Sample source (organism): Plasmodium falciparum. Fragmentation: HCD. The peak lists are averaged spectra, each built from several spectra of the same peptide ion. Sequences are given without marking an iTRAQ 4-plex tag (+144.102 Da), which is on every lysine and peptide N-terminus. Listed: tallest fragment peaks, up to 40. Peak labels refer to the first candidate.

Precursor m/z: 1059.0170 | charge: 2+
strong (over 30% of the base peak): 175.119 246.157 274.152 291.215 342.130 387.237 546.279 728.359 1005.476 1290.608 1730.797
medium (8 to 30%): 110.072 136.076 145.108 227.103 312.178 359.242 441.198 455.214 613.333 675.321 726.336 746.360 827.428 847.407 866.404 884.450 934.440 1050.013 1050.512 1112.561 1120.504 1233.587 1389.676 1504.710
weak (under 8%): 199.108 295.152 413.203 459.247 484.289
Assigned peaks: b2 (387.24); b1 (274.15); b5 (728.36); y9 (1005.48); y12 (1290.61); y4 (546.28); y1 (175.12); PED internal (342.13); a1 (246.16); y16 (1730.80); y13 (1389.68); cleaved tag (145.11); y10 (1120.50); b6 (827.43); b4 (613.33); imm. H (110.07); y8 (934.44); precursor-NH3 2+ (1050.51); a2 (359.24); y6 (746.36); PE internal (227.10); y2 (312.18); b7 (884.45); y14 (1504.71); y11 (1233.59); precursor-H2O 2+ (1050.01); LPED internal (455.21); y7 (847.41); y5 (675.32); PEDV internal (441.20); b9 (1112.56); y3 (459.25); PE-CO internal (199.11); b3 (484.29); y2-NH3 (295.15)
Putative peptide: ELPEDVGLDASTAESFHR (0.99)
Mods: only the fixed ones | Theoretical neutral mass: 2116.0195 Da